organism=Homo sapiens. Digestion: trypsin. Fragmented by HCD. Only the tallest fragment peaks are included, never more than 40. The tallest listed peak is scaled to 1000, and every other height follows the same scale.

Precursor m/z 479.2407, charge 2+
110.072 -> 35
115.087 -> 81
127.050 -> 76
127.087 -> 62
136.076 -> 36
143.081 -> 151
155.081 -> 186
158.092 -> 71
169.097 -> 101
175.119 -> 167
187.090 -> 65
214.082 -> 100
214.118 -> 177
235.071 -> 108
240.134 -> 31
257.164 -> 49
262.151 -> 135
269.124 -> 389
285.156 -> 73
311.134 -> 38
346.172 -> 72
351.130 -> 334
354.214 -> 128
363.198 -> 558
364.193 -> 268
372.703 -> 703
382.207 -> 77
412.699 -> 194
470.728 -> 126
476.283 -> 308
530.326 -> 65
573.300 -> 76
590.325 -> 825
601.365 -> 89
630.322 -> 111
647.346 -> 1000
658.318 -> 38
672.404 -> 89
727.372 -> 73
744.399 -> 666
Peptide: [Acetyl]-GNPGNITSR, probability 99%
Mods: acetylation on the N-terminus
Formula: C38H64N14O15
Theoretical neutral mass: 956.4676 Da
Error: -0.7 ppm
From protein: 3-ketoacyl-CoA thiolase, peroxisomal (ACAA1, P09110)
Observed mass: 956.467 Da
Order not shown by the fragments: G1-N2
Fragment ions:
127.087  internal PG-CO
155.081  internal PG
158.092  y1-NH3
175.119  y1
214.082  b2
262.151  y2
269.124  internal NPG
285.156  internal GNI
311.134  b3
346.172  y3-NH3
351.130  b4-NH3
363.198  y3
364.193  y7-NH3^2
372.703  y7^2
382.207  internal PGNI
470.728  parent-NH3^2
476.283  y4
573.300  y5-NH3
590.325  y5
630.322  y6-NH3
647.346  y6
727.372  y7-NH3
744.399  y7